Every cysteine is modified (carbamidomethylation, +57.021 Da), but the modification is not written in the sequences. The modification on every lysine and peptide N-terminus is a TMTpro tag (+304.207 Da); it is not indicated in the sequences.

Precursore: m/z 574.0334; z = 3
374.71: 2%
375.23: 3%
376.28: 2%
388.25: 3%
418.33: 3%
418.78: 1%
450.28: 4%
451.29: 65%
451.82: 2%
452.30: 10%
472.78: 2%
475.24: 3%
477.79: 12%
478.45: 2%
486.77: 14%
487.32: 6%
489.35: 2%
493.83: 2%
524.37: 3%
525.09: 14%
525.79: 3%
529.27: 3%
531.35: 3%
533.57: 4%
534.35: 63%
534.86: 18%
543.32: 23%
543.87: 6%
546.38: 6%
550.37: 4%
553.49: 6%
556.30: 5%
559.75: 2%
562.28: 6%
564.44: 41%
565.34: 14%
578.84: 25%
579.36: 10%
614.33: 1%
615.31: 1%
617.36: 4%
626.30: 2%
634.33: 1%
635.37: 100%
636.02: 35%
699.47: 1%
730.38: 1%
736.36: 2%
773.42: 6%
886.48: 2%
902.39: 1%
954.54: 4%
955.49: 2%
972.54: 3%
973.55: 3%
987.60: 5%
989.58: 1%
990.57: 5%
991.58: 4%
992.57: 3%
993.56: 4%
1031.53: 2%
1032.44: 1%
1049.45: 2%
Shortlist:
#1 IAPLDGTLALK: 99%
Modifications: only the fixed ones
Elemental formula: C67[13C]14H140N14[15N]4O21
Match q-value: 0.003
From protein: Maltose/maltodextrin ABC transporter, substrate binding periplasmic protein MalE (KY5_2223, A0A291Q685)
Residues: 118-128
Protein's organism: Streptomyces formicae
Neutral mass: 1719.078 Da
Termini: one end was not made by the enzyme
Order not fixed by the main ion series: P3-T7
Fragment assignments: 635.37 [y3+], 451.29 [y1+], 534.35 [b8-H2O++], 564.44 [y2+], 578.84 [b9++], 543.32 [b8++], 486.77 [b7++], 565.34 [y2+ 13C], 477.79 [b7-H2O++], 546.38 [y2-H2O+], 954.54 [b7-H2O+], 617.36 [y3-H2O+], 972.54 [b7+], 418.33 [b1+], 489.35 [b2+], 955.49 [b7-H2O+ 13C]

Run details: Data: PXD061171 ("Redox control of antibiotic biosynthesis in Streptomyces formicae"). The sample was prepared from Streptomyces formicae. Recorded for this sample: material: whole-cell biomass; medium: SFM agar; time: 5 days growth. Proteins were digested with trypsin. Acquisition details: instrument Orbitrap Eclipse, fragmentation CID. Fragment tolerance: 0.5 m/z.